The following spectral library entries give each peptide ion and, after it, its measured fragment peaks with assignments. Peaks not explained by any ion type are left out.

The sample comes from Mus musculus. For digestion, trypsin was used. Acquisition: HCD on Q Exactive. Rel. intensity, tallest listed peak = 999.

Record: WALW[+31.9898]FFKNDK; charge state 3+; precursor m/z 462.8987
120.0807; 534 "immonium F"
129.1020; 400 "y1-H2O"
130.0862; 174 "y1-NH3"
147.1126; 227 "y1"
157.1334; 512 "AL-CO internal"
159.0913; 999 "immonium W"
185.1283; 215 "AL internal"
230.1284; 105 "a2"
262.1380; 46 "y2"
332.1592; 131 "LW[+31.9898] internal"
366.1432; 47 "W[+31.9898]F internal"
376.1817; 248 "y3"
403.1967; 159 "ALW[+31.9898] internal"
457.2253; 207 "parent-NH3+++"
500.2316; 141 "y7-NH3++"
504.2777; 205 "y4"
508.7451; 131 "y7++"
565.2845; 281 "y8++"
600.8057; 373 "y9++"
651.3420; 279 "y5"
798.4141; 333 "y6"
999.4509; 120 "y7-NH3"
1016.4879; 215 "y7"
Conf.: highly likely, 90%